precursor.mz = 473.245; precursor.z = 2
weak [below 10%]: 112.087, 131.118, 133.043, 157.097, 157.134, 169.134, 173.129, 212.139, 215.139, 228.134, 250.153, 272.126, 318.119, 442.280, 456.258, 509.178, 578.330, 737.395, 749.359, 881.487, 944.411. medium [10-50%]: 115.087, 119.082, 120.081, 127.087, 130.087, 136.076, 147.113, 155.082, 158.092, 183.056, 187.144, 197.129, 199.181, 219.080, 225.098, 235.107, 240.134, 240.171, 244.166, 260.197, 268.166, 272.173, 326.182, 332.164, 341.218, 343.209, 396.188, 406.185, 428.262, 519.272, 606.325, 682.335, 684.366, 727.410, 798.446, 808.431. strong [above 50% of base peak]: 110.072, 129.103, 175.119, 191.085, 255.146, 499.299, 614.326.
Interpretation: M[Oxidation]AIDGVAPR
Estimated confidence: almost certain, 99%
Mods: oxidation on M1; Matched intensity: 50%; Backbone bonds with an ion: 8 of 8; Neutral mass: 944.475 Da; Peptide ends: one end was not made by the enzyme
Assignments: [(112.087, "immonium R-NH3"), (129.103, "internal GV-CO"), (155.082, "b2-CH4SO"), (157.097, "internal GV"), (158.092, "y1-NH3"), (175.119, "y1"), (191.085, "a2"), (219.080, "b2"), (228.134, "internal GVA"), (250.153, "y5(2+)"), (255.146, "y2-NH3"), (268.166, "b3-CH4SO"), (272.126, "internal DGV"), (272.173, "y2"), (326.182, "y3-NH3"), (332.164, "b3"), (343.209, "y3"), (442.280, "y4"), (499.299, "y5"), (614.326, "y6"), (727.410, "y7"), (798.446, "y8")]

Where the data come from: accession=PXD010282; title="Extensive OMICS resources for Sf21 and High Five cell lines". Organisms in this study: Spodoptera frugiperda and Trichoplusia ni. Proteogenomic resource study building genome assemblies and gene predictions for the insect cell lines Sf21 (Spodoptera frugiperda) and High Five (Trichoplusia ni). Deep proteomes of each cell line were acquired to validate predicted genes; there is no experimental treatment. Sample conditions: strain: Sf21; material: cells; extract: tryptic peptides, high pH reversed-phase prefractionated; method: MaxQuant Andromeda peak list, HCD FTMS. Proteins were digested with trypsin. Fragment peaks have been charge-reduced to 1+ wherever their charge could be determined.